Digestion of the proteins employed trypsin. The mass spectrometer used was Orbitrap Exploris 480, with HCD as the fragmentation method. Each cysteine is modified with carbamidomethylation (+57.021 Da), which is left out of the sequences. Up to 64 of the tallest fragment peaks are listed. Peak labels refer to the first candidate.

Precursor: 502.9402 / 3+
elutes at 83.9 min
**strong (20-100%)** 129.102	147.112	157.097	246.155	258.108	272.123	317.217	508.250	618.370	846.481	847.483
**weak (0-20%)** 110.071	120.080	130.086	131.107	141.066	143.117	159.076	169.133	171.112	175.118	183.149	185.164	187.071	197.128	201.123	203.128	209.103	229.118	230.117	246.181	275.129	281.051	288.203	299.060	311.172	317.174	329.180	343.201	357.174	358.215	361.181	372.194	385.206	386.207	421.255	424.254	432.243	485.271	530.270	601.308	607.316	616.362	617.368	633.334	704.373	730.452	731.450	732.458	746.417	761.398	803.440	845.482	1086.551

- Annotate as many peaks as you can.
  175.118: y1, 246.155: y2, 361.181: y3, 508.250: y4, 607.316: y5, 704.373: y6, 761.398: y7, 1086.551: y10, 421.255: b4, 633.334: b6, 317.174: b6 2+, 746.417: b7, 803.440: b8, 372.194: y7-H2O 2+, 185.164: a2, 110.071: imm(H), 120.080: imm(F)

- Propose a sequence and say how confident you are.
  VLAHPDLGPVFDAR
ID confidence: high

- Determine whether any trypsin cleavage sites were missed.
  No missed cleavages.